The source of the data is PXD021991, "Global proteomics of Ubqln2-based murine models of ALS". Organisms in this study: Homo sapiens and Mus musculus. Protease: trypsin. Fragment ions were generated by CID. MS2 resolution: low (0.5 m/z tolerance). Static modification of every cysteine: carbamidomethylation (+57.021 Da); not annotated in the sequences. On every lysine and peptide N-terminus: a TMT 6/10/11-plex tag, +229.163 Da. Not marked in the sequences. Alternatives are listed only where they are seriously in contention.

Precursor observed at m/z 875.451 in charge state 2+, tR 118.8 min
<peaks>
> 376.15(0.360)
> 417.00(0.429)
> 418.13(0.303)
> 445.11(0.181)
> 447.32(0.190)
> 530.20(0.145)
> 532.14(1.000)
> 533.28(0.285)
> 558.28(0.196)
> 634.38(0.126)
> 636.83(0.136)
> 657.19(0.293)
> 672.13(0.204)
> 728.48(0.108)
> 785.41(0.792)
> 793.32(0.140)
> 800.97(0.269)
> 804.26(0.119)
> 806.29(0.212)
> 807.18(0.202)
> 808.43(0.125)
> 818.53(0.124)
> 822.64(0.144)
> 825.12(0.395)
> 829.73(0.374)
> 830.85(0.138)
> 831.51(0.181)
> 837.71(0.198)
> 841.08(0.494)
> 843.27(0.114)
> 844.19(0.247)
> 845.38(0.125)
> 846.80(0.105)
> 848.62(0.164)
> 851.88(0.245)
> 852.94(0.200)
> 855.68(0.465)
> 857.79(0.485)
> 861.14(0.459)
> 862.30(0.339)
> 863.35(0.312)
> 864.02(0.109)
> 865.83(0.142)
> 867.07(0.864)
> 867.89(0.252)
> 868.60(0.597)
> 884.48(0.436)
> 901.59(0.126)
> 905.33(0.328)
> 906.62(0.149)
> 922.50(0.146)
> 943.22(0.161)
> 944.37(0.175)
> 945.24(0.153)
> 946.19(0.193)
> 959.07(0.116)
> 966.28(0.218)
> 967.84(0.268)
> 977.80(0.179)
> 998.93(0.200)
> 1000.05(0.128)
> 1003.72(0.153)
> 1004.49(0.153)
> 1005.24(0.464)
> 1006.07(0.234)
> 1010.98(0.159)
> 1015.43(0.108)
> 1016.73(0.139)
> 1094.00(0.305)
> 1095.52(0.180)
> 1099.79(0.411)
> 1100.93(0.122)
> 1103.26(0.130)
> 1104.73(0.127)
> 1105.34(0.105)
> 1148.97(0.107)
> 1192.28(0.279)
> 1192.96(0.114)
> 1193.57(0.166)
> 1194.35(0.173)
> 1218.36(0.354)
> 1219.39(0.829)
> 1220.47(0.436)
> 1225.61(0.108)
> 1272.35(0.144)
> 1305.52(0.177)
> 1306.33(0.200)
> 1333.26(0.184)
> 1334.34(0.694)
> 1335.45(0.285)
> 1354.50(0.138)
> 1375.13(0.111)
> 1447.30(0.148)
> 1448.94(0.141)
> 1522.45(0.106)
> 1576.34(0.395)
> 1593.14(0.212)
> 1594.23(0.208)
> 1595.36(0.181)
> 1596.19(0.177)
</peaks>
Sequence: unidentified